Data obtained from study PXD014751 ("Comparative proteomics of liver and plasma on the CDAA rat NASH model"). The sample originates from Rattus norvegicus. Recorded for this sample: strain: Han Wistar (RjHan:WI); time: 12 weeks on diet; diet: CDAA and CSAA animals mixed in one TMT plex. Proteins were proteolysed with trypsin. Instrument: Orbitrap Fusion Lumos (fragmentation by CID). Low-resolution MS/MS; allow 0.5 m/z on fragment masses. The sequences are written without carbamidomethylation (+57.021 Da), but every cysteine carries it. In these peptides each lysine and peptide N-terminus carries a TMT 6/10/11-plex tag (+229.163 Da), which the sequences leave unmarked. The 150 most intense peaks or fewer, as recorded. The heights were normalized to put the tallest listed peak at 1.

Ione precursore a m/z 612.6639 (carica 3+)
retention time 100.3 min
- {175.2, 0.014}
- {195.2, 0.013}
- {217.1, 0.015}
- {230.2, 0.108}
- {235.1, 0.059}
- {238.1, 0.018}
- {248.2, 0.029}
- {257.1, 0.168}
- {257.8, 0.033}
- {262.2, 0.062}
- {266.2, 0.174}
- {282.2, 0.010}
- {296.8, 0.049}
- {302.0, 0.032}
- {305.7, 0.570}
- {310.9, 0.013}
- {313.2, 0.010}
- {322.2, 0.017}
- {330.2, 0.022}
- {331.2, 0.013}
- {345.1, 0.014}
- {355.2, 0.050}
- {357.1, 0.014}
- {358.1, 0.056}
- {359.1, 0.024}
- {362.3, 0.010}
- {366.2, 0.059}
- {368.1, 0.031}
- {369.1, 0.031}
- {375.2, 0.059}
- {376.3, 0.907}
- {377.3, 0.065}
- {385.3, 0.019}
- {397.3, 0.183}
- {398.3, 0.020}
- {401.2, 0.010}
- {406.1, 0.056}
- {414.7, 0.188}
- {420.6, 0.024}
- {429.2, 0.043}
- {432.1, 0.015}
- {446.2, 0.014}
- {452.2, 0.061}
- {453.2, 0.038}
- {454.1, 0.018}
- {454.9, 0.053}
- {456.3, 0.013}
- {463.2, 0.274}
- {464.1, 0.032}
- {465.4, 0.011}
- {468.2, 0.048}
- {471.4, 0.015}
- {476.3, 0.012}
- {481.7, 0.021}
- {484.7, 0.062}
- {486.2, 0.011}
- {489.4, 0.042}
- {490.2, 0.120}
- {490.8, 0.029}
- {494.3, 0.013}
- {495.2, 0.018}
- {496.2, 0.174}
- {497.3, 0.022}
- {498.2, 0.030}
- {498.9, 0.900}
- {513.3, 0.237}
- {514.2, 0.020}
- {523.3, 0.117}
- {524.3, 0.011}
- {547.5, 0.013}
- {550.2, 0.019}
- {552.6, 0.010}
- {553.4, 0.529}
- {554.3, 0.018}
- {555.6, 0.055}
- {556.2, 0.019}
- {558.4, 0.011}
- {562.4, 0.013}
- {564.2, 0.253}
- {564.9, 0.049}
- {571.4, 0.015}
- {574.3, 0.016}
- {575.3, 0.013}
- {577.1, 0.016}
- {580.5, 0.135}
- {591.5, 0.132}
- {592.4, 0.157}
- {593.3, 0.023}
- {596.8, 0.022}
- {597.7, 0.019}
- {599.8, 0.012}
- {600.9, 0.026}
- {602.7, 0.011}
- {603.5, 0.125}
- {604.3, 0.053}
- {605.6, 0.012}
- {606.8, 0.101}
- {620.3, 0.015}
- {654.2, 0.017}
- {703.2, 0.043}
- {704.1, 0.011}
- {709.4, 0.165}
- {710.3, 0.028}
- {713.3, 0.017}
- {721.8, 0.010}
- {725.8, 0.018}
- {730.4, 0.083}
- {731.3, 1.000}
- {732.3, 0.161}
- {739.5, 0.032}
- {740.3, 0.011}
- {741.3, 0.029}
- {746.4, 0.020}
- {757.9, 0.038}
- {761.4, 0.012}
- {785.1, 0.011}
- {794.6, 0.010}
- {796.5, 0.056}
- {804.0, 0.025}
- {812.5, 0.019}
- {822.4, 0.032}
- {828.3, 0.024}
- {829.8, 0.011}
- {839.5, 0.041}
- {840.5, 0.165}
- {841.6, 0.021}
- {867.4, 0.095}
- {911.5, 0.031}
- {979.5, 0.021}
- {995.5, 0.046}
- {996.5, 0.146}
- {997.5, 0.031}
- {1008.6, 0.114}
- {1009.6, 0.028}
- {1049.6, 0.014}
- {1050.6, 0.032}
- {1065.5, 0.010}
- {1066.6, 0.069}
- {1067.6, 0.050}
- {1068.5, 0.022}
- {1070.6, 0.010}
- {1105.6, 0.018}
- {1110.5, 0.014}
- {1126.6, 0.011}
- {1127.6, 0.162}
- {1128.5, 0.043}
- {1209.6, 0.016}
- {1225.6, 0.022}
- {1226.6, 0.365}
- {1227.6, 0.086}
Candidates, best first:
1. DSGNQPPAMVPHK (99%)
Theoretical neutral mass: 1834.9765 Da
Matched intensity: 66%
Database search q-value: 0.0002
Protein's organism: Rattus norvegicus
Measured neutral mass: 1834.970 Da
Labelled peaks: 257.1 -> y(2)++, 305.7 -> y(3)++, 355.2 -> y(4)++, 376.3 -> y(1), 377.3 -> y(1) 13C, 414.7 -> b(6)++, 463.2 -> b(7)++, 490.2 -> b(8)-H2O++ or b(8)-NH3++, 496.2 -> y(2)-NH3 or y(7)-NH3++, 498.9 -> b(8)++, 513.3 -> y(2), 514.2 -> y(2) 13C, 553.4 -> y(8)++, 564.2 -> b(9)++, 592.4 -> y(3)-H2O, 606.8 -> prec-H2O+++, 709.4 -> y(4), 710.3 -> y(4) 13C, 731.3 -> b(5), 732.3 -> b(5) 13C, 746.4 -> y(12)++, 822.4 -> y(5)-H2O, 828.3 -> b(6), 840.5 -> y(5), 841.6 -> y(5) 13C, 911.5 -> y(6), 996.5 -> b(8), 997.5 -> b(8) 13C, 1008.6 -> y(7), 1009.6 -> y(7) 13C, 1127.6 -> b(9), 1128.5 -> b(9) 13C, 1226.6 -> b(10), 1227.6 -> b(10) 13C